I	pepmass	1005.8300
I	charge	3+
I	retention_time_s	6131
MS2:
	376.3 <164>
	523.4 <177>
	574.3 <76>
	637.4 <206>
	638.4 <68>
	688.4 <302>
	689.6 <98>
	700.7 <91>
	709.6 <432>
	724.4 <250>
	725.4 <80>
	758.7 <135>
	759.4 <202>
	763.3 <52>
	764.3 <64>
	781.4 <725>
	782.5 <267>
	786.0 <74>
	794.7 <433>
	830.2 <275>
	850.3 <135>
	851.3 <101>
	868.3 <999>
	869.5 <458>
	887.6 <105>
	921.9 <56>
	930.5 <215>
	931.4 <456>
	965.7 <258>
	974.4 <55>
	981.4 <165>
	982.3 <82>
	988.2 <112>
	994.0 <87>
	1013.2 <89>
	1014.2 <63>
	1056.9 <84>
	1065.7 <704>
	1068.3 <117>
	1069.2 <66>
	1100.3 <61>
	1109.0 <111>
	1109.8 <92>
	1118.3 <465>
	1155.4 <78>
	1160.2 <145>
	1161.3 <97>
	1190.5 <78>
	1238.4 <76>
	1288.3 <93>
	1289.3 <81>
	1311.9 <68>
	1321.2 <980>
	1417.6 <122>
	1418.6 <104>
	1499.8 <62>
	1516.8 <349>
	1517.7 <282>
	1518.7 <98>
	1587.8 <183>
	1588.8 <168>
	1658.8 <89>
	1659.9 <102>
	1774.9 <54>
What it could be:
1. [TMT6plex]-TNENPNNFQEVAADSSSISGSNFK[TMT6plex]: 0.99
Monoisotopic mass: 3014.4623 Da | Mass error: +1.9 ppm | Bond coverage: 16 of 23 | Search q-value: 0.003 | Protein's organism: Homo sapiens | Precursor neutral mass: 3014.468 Da | Cleavage: one end was not made by the enzyme | Order not shown by the fragments: T1-E3, P5-E10
Fragment ions:
mz,ion
376.3,y1+
523.4,y2+
637.4,y3+
724.4,y4+
781.4,y5+
868.3,y6+
981.4,y7+
1499.8,y13+
574.3,b3+
688.4,b4+
1417.6,b10+
709.6,b10++
1516.8,b11+
1587.8,b12+
794.7,b12++
1658.8,b13+
830.2,b13++
887.6,b14++
931.4,b15++
974.4,b16++
1118.3,b19++
1190.5,b21++
763.3,y5-H2O+
764.3,y5-NH3+
850.3,y6-H2O+
921.9,b15-H2O++
965.7,b16-H2O++
1065.7,b18-H2O++
1109.0,b19-H2O++
638.4,y3+ M+1
689.6,b4+ M+1
725.4,y4+ M+1
782.5,y5+ M+1
982.3,y7+ M+1
1418.6,b10+ M+1
1517.7,b11+ M+1
1588.8,b12+ M+1
1659.9,b13+ M+1

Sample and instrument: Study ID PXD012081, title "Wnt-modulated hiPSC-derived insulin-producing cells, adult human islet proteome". The sample was prepared from Homo sapiens. Sample details: run type: fraction series; material: hiPSC-derived pancreatic endocrine cells and adult pancreatic islets (mixed in TMT pool); extract: basic pH reversed-phase peptide fraction. Digestion: trypsin. Fragmentation: CID; instrument: Orbitrap Fusion. Fragment tolerance: 0.5 m/z.